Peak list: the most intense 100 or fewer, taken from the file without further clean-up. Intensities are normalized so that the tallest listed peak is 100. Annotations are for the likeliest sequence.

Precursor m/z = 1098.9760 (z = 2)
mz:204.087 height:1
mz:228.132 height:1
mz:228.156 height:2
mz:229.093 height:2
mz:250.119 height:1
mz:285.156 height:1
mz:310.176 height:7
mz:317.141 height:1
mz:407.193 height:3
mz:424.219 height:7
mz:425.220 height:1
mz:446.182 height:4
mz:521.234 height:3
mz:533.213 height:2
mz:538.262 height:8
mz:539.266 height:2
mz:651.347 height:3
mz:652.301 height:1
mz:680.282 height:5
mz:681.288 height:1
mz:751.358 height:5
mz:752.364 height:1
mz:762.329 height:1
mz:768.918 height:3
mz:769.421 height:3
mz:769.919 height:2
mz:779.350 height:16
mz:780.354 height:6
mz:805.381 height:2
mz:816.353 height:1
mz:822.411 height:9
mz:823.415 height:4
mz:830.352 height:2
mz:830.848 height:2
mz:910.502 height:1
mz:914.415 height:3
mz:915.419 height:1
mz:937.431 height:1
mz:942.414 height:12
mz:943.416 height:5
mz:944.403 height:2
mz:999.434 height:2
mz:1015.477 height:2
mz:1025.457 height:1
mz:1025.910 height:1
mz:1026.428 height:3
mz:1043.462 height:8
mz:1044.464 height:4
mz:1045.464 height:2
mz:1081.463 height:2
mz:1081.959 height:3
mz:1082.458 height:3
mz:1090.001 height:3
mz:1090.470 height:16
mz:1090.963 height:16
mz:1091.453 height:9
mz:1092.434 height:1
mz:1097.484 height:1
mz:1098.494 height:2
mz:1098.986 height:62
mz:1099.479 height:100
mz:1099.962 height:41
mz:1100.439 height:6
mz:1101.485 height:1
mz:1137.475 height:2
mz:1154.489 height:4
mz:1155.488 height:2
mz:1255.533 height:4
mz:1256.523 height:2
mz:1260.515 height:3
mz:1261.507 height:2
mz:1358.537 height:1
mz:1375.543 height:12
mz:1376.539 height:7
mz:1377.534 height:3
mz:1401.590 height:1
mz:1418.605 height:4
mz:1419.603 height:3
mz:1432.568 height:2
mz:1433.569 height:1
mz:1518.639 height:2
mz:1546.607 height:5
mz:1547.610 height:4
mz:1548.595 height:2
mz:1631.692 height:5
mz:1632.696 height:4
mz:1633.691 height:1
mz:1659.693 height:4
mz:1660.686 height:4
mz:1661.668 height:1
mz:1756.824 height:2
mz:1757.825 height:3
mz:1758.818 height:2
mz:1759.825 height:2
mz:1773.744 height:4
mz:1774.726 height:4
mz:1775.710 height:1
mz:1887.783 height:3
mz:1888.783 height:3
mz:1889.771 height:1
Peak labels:
310.176: y2
424.219: y3
538.262: y4
651.347: y5
822.411: y7
937.431: y8
1154.489: y10
1255.533: y11
1418.605: y12
317.141: b2
446.182: b3
533.213: b4
680.282: b5
779.350: b6
942.414: b7
1043.462: b8
1260.515: b10
1375.543: b11
1432.568: b12
1546.607: b13
1659.693: b14
830.352: b14(2+)
1773.744: b15
1887.783: b16
944.403: b16(2+)
1025.910: b17(2+)
407.193: y3-NH3
521.234: y4-NH3
805.381: y7-NH3
1137.475: y10-NH3
1401.590: y12-NH3
762.329: b6-NH3
1025.457: b8-H2O
1026.428: b8-NH3
751.358: a6
914.415: a7
1631.692: a14
1090.470: prec-NH3(2+)
229.093: internal-NN
285.156: internal-GNL
425.220: y3+i
539.266: y4+i
681.288: b5+i
752.364: a6+i
780.354: b6+i
823.415: y7+i
830.848: b14(2+)+i
915.419: a7+i
943.416: b7+i
1044.464: b8+i
1045.464: b8+2i
1090.963: prec-NH3(2+)+i
1155.488: y10+i
1261.507: b10+i
1376.539: b11+i
1377.534: b11+2i
1419.603: y12+i
1433.569: b12+i
1547.610: b13+i
1632.696: a14+i
1633.691: a14+2i
1660.686: b14+i
1888.783: b16+i
1889.771: b16+2i
Proposed peptides:
1. RC[Carbamidomethyl]ESFVYTGC[Carbamidomethyl]DGNLNNYK - 99%
Theoretical neutral mass: 2195.9364 Da | Precursor error: +0.5 ppm | Cleavages seen: 15 of 17 | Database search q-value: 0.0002 | Source protein: Serine peptidase inhibitor, Kunitz type 4 (SPINT4, A0A5F5PRM3) | Location: 65-82 | Taxon: Equus caballus | Neutral mass: 2195.937 Da | Order not fixed by the main ion series: R1-C2, G9-C10

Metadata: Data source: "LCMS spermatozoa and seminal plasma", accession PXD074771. The sample was obtained from Equus caballus. Protease: trypsin. MS2 spectra: HCD, acquired on Q Exactive HF.